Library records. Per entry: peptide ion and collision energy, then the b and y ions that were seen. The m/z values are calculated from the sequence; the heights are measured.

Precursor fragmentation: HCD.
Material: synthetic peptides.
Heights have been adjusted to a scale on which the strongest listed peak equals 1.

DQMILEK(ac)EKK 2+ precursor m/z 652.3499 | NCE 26
147.11=0.140 (y1) / 244.09=1.000 (b2) / 275.21=0.120 (y2) / 375.13=0.620 (b3) / 404.25=0.020 (y3) / 465.29=0.020 (y7 2+) / 488.22=0.200 (b4) / 530.81=0.320 (y8 2+)
574.36=0.130 (y4) / 594.84=0.320 (y9 2+) / 601.30=0.040 (b5) / 703.40=0.300 (y5) / 730.34=0.020 (b6) / 816.48=0.970 (y6) / 900.45=0.050 (b7) / 929.57=0.650 (y7)
1029.49=0.060 (b8) / 1060.61=0.600 (y8)

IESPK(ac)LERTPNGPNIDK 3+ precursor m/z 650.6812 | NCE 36
147.11=0.480 (y1) / 243.13=1.000 (b2) / 262.14=0.580 (y2) / 330.17=0.140 (b3) / 375.22=0.160 (y3) / 556.30=0.050 (y10 2+) / 586.32=0.190 (y5) / 597.32=0.040 (b5)
620.82=0.180 (y11 2+) / 643.34=0.200 (y6) / 677.36=0.370 (y12 2+) / 757.38=0.100 (y7) / 762.41=0.370 (y13 2+) / 810.94=0.690 (y14 2+) / 854.44=0.850 (y8) / 918.98=0.180 (y16 2+)
955.48=0.090 (y9) / 1111.59=0.060 (y10) / 1240.63=0.150 (y11) / 1353.71=0.100 (y12)

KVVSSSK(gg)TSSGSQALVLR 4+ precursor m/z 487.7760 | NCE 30
175.12=0.200 (y1) / 194.14=0.020 (y3 2+) / 228.17=0.080 (b2) / 250.68=0.050 (y4 2+) / 288.20=0.390 (y2) / 327.24=0.160 (b3) / 387.27=1.000 (y3) / 414.27=0.070 (b4)
415.74=0.050 (b7 2+) / 466.26=0.040 (b8 2+) / 500.36=0.810 (y4) / 501.30=0.060 (b5) / 509.78=0.020 (b9 2+) / 553.30=0.040 (b10 2+) / 559.81=0.030 (y11 2+) / 571.39=0.750 (y5)
581.81=0.080 (b11 2+) / 588.34=0.070 (b6) / 625.32=0.110 (b12 2+) / 689.35=0.170 (b13 2+) / 699.45=0.060 (y6) / 724.87=0.150 (b14 2+) / 830.47=0.050 (b7) / 931.52=0.030 (b8)

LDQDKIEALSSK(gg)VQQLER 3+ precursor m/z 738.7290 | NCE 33
175.12=0.250 (y1) / 229.12=0.090 (b2) / 304.16=0.160 (y2) / 337.19=0.010 (y5 2+) / 357.18=0.070 (b3) / 417.25=0.200 (y3) / 421.72=0.020 (b7 2+) / 457.23=0.040 (b8 2+)
472.20=0.100 (b4) / 507.79=0.100 (y7 2+) / 545.30=0.380 (y4) / 551.30=0.100 (y8 2+) / 557.29=0.060 (b10 2+) / 594.82=0.070 (y9 2+) / 600.30=0.100 (b5) / 651.36=0.020 (y10 2+)
673.36=1.000 (y5) / 713.38=0.170 (b6) / 751.40=0.020 (y12 2+) / 772.43=0.910 (y6) / 807.94=0.020 (y13 2+) / 842.43=0.140 (b7) / 871.99=0.040 (y14 2+) / 899.47=0.010 (b15 2+)
913.46=0.330 (b8) / 929.51=0.050 (y15 2+) / 993.53=0.020 (y16 2+) / 1014.57=0.170 (y7) / 1026.55=0.170 (b9) / 1051.05=0.040 (y17 2+) / 1101.60=0.220 (y8) / 1113.58=0.060 (b10)
1188.63=0.280 (y9) / 1200.61=0.050 (b11) / 1301.72=0.040 (y10) / 1372.75=0.030 (y11) / 1501.80=0.030 (y12)

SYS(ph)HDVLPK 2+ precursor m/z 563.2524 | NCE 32
147.11=0.150 (y1) / 244.17=1.000 (y2) / 251.10=0.040 (b2) / 354.71=0.050 (y6 2+) / 357.25=0.090 (y3) / 438.20=0.040 (y7 2+) / 456.32=0.060 (y4) / 571.34=0.060 (y5)
670.19=0.080 (b5) / 708.40=0.070 (y6) / 769.26=0.130 (b6) / 875.40=0.040 (y7) / 882.34=0.080 (b7)

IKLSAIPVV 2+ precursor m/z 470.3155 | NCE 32
118.09=0.370 (y1) / 217.15=0.120 (y2) / 242.19=0.090 (b2) / 313.72=0.030 (b6 2+) / 314.21=0.480 (y3) / 355.27=0.040 (b3) / 362.24=0.060 (b7 2+) / 513.34=0.400 (b5)
626.42=1.000 (b6) / 723.48=0.080 (b7) / 822.54=0.140 (b8) / 826.54=0.020 (y8)